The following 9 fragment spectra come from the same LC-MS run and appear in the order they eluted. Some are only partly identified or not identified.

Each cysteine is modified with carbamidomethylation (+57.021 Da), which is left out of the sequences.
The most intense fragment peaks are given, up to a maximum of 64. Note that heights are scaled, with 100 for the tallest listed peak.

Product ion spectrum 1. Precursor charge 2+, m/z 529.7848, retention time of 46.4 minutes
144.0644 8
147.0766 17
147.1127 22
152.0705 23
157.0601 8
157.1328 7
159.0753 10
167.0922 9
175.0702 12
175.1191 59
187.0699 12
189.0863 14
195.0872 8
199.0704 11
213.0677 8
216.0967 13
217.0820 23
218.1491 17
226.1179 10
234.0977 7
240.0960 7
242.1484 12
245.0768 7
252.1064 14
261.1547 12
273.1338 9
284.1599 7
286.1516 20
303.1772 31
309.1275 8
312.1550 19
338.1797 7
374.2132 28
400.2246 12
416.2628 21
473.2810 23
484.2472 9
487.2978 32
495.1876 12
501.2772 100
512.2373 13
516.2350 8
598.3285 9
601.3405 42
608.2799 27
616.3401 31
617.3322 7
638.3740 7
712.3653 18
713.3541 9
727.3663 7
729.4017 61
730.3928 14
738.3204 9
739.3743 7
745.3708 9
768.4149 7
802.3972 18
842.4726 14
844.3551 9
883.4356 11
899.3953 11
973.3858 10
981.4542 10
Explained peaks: 175.1191 -> y1; 303.1772 -> y2; 374.2132 -> y3; 473.2810 -> y4; 601.3405 -> y5; 729.4017 -> y6; 842.4726 -> y7; 217.0820 -> b2; 286.1516 -> y2-NH3; 712.3653 -> y6-NH3; 199.0704 -> b2-H2O; 312.1550 -> b3-H2O; 189.0863 -> a2
Top candidate: DTIQQVAQR
P(correct): 99%
Other contenders: nothing close
PTMs: none
Calculated monoisotopic mass: 1057.5516 Da
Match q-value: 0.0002
Protein's organism: Rattus norvegicus

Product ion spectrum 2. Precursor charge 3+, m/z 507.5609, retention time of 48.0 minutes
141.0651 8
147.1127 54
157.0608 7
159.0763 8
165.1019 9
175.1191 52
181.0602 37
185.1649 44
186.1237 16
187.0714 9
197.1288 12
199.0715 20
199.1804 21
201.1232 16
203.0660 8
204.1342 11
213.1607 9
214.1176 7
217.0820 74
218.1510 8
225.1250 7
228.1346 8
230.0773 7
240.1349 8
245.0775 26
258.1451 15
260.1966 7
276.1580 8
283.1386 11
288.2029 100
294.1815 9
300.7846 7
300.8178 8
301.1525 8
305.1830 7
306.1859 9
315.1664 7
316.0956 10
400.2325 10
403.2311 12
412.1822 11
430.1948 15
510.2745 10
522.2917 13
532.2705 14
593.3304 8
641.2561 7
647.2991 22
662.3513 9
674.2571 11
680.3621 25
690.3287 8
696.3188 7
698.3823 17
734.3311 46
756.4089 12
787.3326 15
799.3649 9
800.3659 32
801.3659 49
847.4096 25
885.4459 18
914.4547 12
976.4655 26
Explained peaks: 175.1191 -> y1; 288.2029 -> y2; 403.2311 -> y3; 532.2705 -> y4; 647.2991 -> y5; 734.3311 -> y6; 847.4096 -> y7; 976.4655 -> y8; 245.0775 -> b2; 674.2571 -> b6; 787.3326 -> b7; 217.0820 -> a2; 301.1525 -> DGK internal; 315.1664 -> GKE internal; 430.1948 -> EDGK internal
Top candidate: DEDGKELSDEDIR
P(correct): 99%
Other contenders: nothing close
PTMs: none
Calculated monoisotopic mass: 1519.6638 Da
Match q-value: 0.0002

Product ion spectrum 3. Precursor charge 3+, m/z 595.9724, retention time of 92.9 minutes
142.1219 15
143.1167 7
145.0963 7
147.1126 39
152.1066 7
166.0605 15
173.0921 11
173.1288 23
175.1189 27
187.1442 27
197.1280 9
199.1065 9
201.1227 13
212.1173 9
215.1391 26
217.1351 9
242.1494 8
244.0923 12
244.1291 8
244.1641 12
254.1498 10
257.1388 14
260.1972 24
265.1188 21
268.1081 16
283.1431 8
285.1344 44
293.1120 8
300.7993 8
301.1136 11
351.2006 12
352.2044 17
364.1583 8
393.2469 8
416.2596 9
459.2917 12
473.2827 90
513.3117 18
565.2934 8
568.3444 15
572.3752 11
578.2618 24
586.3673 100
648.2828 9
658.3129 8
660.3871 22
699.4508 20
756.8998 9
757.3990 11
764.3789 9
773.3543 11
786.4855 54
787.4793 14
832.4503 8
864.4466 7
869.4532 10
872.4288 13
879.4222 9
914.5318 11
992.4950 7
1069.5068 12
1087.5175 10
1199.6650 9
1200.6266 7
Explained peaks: 147.1126 -> y1; 260.1972 -> y2; 459.2917 -> y4; 572.3752 -> y5; 832.4503 -> y7; 293.1120 -> b2; 265.1188 -> a2
Top candidate: YEKEKFEEMIAQIK
P(correct): 90%
Other contenders: nothing close
PTMs: none
Calculated monoisotopic mass: 1784.9019 Da
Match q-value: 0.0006
Protein's organism: Rattus norvegicus

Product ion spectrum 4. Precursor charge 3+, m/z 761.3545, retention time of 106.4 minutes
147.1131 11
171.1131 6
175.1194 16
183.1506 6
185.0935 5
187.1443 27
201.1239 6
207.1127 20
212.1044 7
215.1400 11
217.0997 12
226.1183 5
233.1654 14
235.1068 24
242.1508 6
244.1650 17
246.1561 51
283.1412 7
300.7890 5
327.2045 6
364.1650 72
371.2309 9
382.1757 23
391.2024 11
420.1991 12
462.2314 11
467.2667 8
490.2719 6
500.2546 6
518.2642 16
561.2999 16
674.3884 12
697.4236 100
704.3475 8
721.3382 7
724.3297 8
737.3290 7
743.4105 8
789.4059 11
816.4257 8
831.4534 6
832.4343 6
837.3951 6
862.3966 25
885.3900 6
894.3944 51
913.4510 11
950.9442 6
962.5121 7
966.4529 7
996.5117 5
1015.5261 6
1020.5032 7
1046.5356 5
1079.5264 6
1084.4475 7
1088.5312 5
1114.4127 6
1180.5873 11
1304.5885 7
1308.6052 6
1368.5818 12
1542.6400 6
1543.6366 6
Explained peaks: 175.1194 -> y1; 246.1561 -> y2; 462.2314 -> y4; 561.2999 -> y5; 674.3884 -> y6; 789.4059 -> y7; 1368.5818 -> y12; 894.3944 -> y17 2+; 950.9442 -> y18 2+; 235.1068 -> b2; 382.1757 -> b3; 1304.5885 -> y12-CH4SO; 862.3966 -> y17-CH4SO 2+; 885.3900 -> y17-H2O 2+; 217.0997 -> b2-H2O; 364.1650 -> b3-H2O; 207.1127 -> a2; 201.1239 -> VT internal; 212.1044 -> PGG internal; 283.1412 -> PGGA internal; 420.1991 -> PGGAH internal
Top candidate: FSFLPGGAHSEM[+15.9949]TDDLVTDAR
P(correct): 99%
Other contenders: nothing close
PTMs: oxidation on M12
Calculated monoisotopic mass: 2281.0321 Da
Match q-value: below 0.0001
Protein's organism: Rattus norvegicus

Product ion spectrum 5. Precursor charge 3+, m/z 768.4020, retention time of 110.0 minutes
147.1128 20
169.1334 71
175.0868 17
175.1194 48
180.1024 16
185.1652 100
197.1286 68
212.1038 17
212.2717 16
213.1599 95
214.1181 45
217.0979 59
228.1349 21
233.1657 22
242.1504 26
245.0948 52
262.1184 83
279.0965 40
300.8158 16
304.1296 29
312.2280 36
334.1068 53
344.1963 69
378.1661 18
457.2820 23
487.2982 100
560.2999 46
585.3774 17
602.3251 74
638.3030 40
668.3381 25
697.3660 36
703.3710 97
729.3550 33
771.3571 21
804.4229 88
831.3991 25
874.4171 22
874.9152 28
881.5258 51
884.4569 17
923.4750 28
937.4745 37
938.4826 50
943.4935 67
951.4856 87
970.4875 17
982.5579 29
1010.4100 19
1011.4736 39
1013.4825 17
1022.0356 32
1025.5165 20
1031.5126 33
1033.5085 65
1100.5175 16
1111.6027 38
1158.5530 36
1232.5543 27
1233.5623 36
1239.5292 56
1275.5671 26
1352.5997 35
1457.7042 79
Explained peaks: 147.1128 -> y1; 560.2999 -> y5; 697.3660 -> y6; 970.4875 -> y9; 1457.7042 -> y13; 729.3550 -> y13 2+; 923.4750 -> y16 2+; 262.1184 -> b2; 245.0948 -> b2-NH3
Top candidate: FNPVFLKPQDFSSVHGINEK
P(correct): 90%
Other contenders: nothing close
PTMs: none
Calculated monoisotopic mass: 2302.1746 Da
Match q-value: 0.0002
Protein's organism: Rattus norvegicus

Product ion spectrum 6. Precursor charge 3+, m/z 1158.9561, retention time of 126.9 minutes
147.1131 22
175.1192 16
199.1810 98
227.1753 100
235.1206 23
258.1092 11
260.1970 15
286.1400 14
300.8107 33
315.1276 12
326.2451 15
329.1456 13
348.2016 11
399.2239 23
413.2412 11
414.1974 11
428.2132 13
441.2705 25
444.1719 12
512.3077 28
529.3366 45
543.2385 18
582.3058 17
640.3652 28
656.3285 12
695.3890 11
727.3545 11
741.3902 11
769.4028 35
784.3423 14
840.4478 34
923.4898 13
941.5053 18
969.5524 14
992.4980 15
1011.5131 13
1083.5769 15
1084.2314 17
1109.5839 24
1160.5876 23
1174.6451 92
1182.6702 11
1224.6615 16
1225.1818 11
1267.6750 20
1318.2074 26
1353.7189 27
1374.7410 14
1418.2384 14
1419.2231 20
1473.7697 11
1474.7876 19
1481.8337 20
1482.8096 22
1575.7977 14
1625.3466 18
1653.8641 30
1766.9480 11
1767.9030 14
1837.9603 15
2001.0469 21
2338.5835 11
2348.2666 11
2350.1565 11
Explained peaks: 147.1131 -> y1; 260.1970 -> y2; 529.3366 -> y5; 969.5524 -> y9; 1182.6702 -> y11; 1481.8337 -> y14; 1653.8641 -> y16; 1766.9480 -> y17; 2001.0469 -> y19; 2348.2666 -> y22; 1174.6451 -> y22 2+; 1267.6750 -> y24 2+; 1318.2074 -> y25 2+; 1353.7189 -> y26 2+; 1418.2384 -> y27 2+; 227.1753 -> b2; 326.2451 -> b3; 441.2705 -> b4; 512.3077 -> b5; 640.3652 -> b6; 769.4028 -> b7; 840.4478 -> b8; 941.5053 -> b9; 1224.6615 -> b12; 1474.7876 -> b14; 2350.1565 -> b23; 1473.7697 -> b28 2+; 923.4898 -> b9-H2O; 1011.5131 -> b10-NH3; 1109.5839 -> b11-H2O; 199.1810 -> a2; 235.1206 -> PH internal; 258.1092 -> QE internal; 286.1400 -> VDA internal; 315.1276 -> DAQ internal; 329.1456 -> AQE internal; 348.2016 -> PHI internal; 399.2239 -> IVDA internal; 413.2412 -> LTPT internal; 414.1974 -> VDAQ internal; 444.1719 -> DAQE internal; 582.3058 -> PHIYA internal; 695.3890 -> PHIYAI internal
Top candidate: IIVDAQEATSVPHIYAIGDVAEGRPELTPTAIK
P(correct): 99%
Other contenders: nothing close
PTMs: none
Calculated monoisotopic mass: 3473.8406 Da
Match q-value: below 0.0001
Protein's organism: Rattus norvegicus

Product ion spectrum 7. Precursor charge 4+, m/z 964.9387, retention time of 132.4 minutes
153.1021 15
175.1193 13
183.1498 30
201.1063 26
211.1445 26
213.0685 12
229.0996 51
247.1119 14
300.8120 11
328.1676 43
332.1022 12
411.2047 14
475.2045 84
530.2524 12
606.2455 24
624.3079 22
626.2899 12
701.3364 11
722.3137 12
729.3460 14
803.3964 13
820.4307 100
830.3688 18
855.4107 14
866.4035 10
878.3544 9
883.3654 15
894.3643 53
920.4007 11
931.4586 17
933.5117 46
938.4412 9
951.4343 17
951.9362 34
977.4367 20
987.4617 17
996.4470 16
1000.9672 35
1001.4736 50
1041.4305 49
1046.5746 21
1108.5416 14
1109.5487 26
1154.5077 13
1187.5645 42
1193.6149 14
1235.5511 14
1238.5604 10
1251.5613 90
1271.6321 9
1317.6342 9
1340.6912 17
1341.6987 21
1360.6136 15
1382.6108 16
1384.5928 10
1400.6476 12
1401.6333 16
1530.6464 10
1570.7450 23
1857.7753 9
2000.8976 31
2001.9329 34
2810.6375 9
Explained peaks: 722.3137 -> y6; 894.3643 -> y8; 1041.4305 -> y9; 1154.5077 -> y10; 1251.5613 -> y11; 626.2899 -> y11 2+; 1382.6108 -> y12; 938.4412 -> b9; 1108.5416 -> b11; 1271.6321 -> b12; 1400.6476 -> b13; 729.3460 -> b14 2+; 1570.7450 -> b15; 951.4343 -> b18 2+; 2000.8976 -> b19; 1000.9672 -> b19 2+; 830.3688 -> y8-CH4SO; 977.4367 -> y9-CH4SO; 1187.5645 -> y11-CH4SO; 920.4007 -> y16-NH3 2+; 332.1022 -> CNG internal; 475.2045 -> PM[+15.9949]VM internal; 606.2455 -> PM[+15.9949]VMM internal; 951.9362 -> b18 2+ 13C; 1001.4736 -> b19 2+ 13C
Top candidate: AFITHSGSHGIYEGICNGVPM[+15.9949]VMMPLFGDQM[+15.9949]DNAK
P(correct): 50%
Other contenders: AFITHSGSHGIYEGICNGVPMVM[+15.9949]MPLFGDQM[+15.9949]DNAK (confidence 35%)
Too few site-determining ions to place the modification firmly.
Probably co-isolated: LAM[+15.9949]QEFM[+15.9949]ILPVGASSFR, charge 2, m/z 964.99; its peaks: 175.1193 -> y1; 624.3079 -> y6; 820.4307 -> y8; 883.3654 -> b7; 933.5117 -> y9; 996.4470 -> b8

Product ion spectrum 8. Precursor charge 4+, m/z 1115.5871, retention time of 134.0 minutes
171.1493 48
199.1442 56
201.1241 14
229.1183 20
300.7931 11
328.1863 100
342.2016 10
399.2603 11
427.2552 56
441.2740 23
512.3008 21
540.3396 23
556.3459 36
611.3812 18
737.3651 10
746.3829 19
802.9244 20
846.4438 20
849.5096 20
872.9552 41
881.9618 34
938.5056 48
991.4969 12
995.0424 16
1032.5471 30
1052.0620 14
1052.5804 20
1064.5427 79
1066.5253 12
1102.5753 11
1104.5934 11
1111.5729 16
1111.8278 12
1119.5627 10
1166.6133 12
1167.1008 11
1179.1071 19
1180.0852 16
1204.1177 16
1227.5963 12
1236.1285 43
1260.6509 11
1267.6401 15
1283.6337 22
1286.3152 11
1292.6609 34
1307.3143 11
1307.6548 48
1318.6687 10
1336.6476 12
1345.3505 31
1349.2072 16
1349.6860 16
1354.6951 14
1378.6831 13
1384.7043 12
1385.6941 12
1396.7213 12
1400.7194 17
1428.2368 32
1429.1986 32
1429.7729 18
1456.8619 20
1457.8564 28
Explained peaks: 556.3459 -> y5; 849.5096 -> y7; 1400.7194 -> y12; 1064.5427 -> y18 2+; 1179.1071 -> y20 2+; 1236.1285 -> y21 2+; 1292.6609 -> y22 2+; 1349.2072 -> y23 2+; 1384.7043 -> y24 2+; 1428.2368 -> y25 2+; 1283.6337 -> y34 3+; 1307.3143 -> y35 3+; 199.1442 -> b2; 328.1863 -> b3; 427.2552 -> b4; 540.3396 -> b5; 611.3812 -> b6; 1104.5934 -> b11; 1354.6951 -> b13; 746.3829 -> b14 2+; 802.9244 -> b15 2+; 846.4438 -> b16 2+; 881.9618 -> b17 2+; 938.5056 -> b18 2+; 995.0424 -> b19 2+; 1052.0620 -> b20 2+; 1102.5753 -> b21 2+; 1166.6133 -> b22 2+; 1032.5471 -> y18-CH4SO 2+; 1119.5627 -> y19-H2O 2+; 1204.1177 -> y21-CH4SO 2+; 1227.5963 -> y21-NH3 2+; 737.3651 -> b14-H2O 2+; 872.9552 -> b17-H2O 2+; 171.1493 -> a2; 399.2603 -> a4; 201.1241 -> IS internal; 229.1183 -> VE internal; 342.2016 -> EVL internal
Top candidate: VVEVLAGEGHLYSHISALLNTQPM[+15.9949]LQLEYTATDRHPQALK
P(correct): 90%
Other contenders: nothing close
PTMs: oxidation on M24
Calculated monoisotopic mass: 4458.3006 Da
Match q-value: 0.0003
Protein's organism: Rattus norvegicus

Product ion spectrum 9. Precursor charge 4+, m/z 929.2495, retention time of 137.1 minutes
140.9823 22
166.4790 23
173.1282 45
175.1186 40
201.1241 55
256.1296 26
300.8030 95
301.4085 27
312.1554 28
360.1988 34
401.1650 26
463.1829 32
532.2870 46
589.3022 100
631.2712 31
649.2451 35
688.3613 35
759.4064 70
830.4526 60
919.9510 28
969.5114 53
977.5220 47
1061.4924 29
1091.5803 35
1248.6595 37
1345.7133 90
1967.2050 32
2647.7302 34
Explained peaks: 175.1186 -> y1; 360.1988 -> y3; 532.2870 -> y5; 589.3022 -> y6; 688.3613 -> y7; 759.4064 -> y8; 830.4526 -> y9; 977.5220 -> y10; 1248.6595 -> y13; 1345.7133 -> y14; 201.1241 -> b2; 969.5114 -> b10; 173.1282 -> a2; 256.1296 -> PSA internal; 463.1829 -> AFED internal
Top candidate: SLLELGGNNAIIAFEDADLSLVLPSALFAAVGTAGQR
P(correct): 90%
Other contenders: nothing close
PTMs: none
Calculated monoisotopic mass: 3712.9676 Da
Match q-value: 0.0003
Protein's organism: Rattus norvegicus

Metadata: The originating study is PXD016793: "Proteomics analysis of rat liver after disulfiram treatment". The sample under study is from Rattus norvegicus. The study asks how long-term dietary disulfiram changes the liver proteome in relation to its anti-obesity effects. Male Sprague-Dawley rats were fed standard diet alone or supplemented with a low or high dose of disulfiram for 12 weeks (8 per group). Livers were analysed by label-free proteomics. Recorded for this sample: strain: Sprague-Dawley; material: liver; treatment: none (standard diet alone); dose: 0 mg/kg body weight; medium: standard diet; time: 12 weeks. Digestion of the proteins employed trypsin. Fragmentation: HCD; instrument: Q Exactive.